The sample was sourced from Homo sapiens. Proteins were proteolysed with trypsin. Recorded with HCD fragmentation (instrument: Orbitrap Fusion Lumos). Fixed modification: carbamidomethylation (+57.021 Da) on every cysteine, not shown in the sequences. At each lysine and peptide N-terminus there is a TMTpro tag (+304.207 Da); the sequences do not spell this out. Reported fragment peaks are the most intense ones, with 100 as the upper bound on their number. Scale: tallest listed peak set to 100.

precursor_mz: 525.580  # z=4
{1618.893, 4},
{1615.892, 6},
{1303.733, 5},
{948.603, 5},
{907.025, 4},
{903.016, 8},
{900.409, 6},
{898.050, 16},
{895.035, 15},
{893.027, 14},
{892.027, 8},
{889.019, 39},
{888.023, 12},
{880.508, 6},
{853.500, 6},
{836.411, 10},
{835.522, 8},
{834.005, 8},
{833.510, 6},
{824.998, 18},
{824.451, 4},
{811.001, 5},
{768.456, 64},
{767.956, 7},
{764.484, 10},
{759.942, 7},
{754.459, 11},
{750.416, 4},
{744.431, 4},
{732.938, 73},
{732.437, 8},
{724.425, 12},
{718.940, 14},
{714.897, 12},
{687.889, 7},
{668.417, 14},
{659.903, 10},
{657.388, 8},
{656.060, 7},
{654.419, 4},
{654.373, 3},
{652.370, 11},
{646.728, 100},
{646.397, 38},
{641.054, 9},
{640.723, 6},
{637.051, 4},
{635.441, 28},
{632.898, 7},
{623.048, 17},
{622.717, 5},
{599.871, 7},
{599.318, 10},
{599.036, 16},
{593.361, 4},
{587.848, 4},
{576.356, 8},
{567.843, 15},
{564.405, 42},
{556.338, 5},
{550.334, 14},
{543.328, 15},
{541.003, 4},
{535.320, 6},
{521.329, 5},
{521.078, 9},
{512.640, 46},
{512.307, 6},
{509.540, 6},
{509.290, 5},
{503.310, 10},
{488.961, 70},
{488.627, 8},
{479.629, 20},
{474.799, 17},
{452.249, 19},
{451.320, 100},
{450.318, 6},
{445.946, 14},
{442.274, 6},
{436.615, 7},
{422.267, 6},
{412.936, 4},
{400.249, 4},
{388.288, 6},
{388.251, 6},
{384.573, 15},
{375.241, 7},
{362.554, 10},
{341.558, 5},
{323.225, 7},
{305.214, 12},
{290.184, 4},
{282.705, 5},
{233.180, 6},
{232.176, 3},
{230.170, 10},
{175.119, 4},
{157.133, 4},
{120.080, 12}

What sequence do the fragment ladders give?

A neutral mass of 2098.291 Da follows from the precursor at m/z 525.580 with charge 4+.

y-ion series, C-terminus onward, starting at 19.018 (water plus a proton):
y1 451.320: +432.302 = K(+304.21)
y2 564.405: +113.085 = L/I
y3 635.441: +71.036 = A
y4 764.484: +129.043 = E
y5 835.522: +71.038 = A
y6 948.603: +113.081 = L/I
Between the last y ion and the whole peptide (MH+): 1150.70 = a gap, left open

Reading, N- to C-terminus: [1150.70 Da]LAEALK (unresolved stretches are given as masses). Leu and Ile weigh the same, so both are written L.

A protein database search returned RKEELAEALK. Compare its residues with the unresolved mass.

[TMTpro]-RK[TMTpro]EE weighs 1150.696, for the gap of 1150.70.
The whole peptide comes to 2098.293 Da, against 2098.291 measured.

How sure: 99%
Marked peaks: y1 451.320, b7^2+ 732.938, b7^3+ 488.961, b8^2+ 768.456, b8^3+ 512.640, y2 564.405, y3 635.441, b9^2+ 824.998, b4^3+ 384.573, b4-NH3^2+ 567.843, b6^2+ 668.417, b9^3+ 550.334, b6^3+ 445.946, whole tag 305.214, b7-NH3^2+ 724.425, b6-NH3^2+ 659.903, y4 764.484, precursor-H2O^4+ 521.078, b4^2+ 576.356, y5 835.522, b8-NH3^2+ 759.942, b5^2+ 632.898, b5^3+ 422.267, b3^3+ 341.558, y6 948.603, y9-H2O^2+ 811.001, y2^2+ 282.705, precursor-NH3^4+ 521.329